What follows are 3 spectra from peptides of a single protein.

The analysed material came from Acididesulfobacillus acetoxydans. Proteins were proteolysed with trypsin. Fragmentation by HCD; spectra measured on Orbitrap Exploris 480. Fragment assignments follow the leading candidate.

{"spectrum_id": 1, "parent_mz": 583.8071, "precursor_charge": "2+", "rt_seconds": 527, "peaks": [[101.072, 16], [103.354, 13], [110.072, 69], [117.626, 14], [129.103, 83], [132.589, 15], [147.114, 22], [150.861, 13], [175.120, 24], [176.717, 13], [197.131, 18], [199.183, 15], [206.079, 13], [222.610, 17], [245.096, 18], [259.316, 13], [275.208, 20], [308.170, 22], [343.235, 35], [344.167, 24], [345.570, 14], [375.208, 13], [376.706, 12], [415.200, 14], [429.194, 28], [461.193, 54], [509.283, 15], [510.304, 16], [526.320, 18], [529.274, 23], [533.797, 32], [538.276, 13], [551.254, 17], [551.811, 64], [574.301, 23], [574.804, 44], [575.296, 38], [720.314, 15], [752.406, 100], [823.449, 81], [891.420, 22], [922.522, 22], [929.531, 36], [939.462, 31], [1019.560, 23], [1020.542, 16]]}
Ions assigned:
imm. H	110.07
y1	175.12
b2	245.10
b3	344.17
y6++	376.71
b4	415.20
y4-NH3	509.28
precursor-H2O++	574.80
precursor-NH3++	575.30
y6	752.41
y7	823.45
y8	922.52
y9	1019.56
Candidate peptides:
* M(+15.99)PVAPEHLTR | 0.99

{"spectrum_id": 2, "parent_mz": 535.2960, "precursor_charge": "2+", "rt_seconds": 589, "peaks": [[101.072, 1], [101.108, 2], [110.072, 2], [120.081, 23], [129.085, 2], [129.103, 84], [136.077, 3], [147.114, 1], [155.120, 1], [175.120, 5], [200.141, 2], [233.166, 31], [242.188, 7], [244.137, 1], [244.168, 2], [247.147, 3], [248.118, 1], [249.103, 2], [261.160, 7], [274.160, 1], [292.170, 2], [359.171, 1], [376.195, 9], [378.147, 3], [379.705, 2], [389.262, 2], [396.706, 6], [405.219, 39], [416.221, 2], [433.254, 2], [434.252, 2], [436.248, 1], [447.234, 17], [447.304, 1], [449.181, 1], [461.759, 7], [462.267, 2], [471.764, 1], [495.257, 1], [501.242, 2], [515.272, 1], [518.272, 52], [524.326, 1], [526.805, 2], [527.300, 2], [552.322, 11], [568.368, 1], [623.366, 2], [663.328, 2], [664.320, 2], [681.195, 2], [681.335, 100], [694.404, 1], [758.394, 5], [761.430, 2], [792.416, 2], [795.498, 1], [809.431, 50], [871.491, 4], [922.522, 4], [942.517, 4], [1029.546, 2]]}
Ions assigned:
imm. K	101.11
imm. F	120.08
imm. Y	136.08
y1	175.12
a2	233.17
LK internal	242.19
b2	261.16
KY internal	292.17
y4-NH3	359.17
y4	376.20
b3	389.26
y8-NH3++	396.71
y8++	405.22
y5	447.23
y9++	461.76
y6-NH3	501.24
y6	518.27
a4	524.33
b4	552.32
b5	623.37
y7-H2O	663.33
y7	681.34
b6	694.40
y8	809.43
y9	922.52
Candidate peptides:
* FLKYAAGGSR | 0.99

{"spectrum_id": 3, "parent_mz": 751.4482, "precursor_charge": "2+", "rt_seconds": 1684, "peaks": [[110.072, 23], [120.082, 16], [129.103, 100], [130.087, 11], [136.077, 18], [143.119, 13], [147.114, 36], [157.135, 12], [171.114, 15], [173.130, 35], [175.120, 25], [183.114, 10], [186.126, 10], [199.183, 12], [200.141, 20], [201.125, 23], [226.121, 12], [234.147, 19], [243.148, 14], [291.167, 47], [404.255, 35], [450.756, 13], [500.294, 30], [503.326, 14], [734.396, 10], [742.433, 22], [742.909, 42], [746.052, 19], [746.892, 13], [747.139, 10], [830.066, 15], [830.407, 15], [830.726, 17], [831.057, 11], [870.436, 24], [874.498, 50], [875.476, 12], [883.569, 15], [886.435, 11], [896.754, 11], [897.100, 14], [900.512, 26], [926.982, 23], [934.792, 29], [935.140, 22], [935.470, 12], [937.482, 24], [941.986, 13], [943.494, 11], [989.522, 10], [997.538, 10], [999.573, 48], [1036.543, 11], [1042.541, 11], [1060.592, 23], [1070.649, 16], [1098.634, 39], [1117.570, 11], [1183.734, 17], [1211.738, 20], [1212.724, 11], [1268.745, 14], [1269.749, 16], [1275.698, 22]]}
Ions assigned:
y1-H2O	129.10
y1-NH3	130.09
imm. Y	136.08
y1	147.11
y2	234.15
y3	291.17
y4	404.26
b8++	450.76
b9++	500.29
y5	503.33
precursor-H2O++	742.43
y9	883.57
b8	900.51
b9	999.57
a10	1070.65
b10	1098.63
a11	1183.73
b11	1211.74
b12	1268.75
b12 isotope	1269.75
Candidate peptides:
* YADRIPLAVVIGSK | 0.99

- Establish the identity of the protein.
  ATPase involved in chromosome partitioning (DEACI_0310, A0A8S0W5B9).

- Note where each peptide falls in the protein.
  MPVAPEHLTR (243-252), YADRIPLAVVIGSK (470-483), FLKYAAGGSR (773-782).

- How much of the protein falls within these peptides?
  covered=34; length=896 residues; coverage=4%